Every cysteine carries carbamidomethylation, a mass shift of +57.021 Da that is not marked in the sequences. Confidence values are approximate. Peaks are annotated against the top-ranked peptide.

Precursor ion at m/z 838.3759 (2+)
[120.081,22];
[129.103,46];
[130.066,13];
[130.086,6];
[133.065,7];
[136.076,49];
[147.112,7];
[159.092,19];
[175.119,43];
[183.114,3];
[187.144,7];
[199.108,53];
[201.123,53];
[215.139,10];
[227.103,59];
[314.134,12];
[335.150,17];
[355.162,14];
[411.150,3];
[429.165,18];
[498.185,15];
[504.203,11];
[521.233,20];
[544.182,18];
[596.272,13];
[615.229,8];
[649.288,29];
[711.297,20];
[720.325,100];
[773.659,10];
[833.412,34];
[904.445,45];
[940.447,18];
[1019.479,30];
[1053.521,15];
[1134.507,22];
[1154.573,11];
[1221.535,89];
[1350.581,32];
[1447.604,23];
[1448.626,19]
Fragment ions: {"y1": 175.119, "y2": 335.150, "y3": 521.233, "y4": 649.288, "y5": 720.325, "y6": 833.412, "y7": 904.445, "y8": 1019.479, "y9": 1134.507, "y10": 1221.535, "y11": 1350.581, "y3-17": 504.203, "a2": 201.123, "int. PE-28": 199.108, "int. PE": 227.103, "int. PES": 314.134, "int. PESD": 429.165, "int. PESDDA": 615.229, "imm(W)": 159.092}
Peptide call: DLPESDDAIAQWCR
Conf.: 0.99
Chemical formula: C70H106N20O26S
Precursor mass error: +3.9 ppm
Share of listed intensity explained: 67%
Backbone bonds with an ion: 11 of 13
Measured neutral mass: 1674.737 Da
Order not shown by the fragments: D1-P3

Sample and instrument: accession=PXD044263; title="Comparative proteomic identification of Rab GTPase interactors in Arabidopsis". Source organism: Arabidopsis thaliana. Conditions of this sample: strain: Col-0; material: roots; treatment: naphthyl acetic acid; dose: 5 µM; time: 3 days after treatment (17 days growth); medium: 0.3x Murashige and Skoog, 1% sucrose, liquid; extract: anti-GFP co-immunoprecipitation of crosslinked microsomes. Digestion enzyme: trypsin. The peptides were measured on Q Exactive.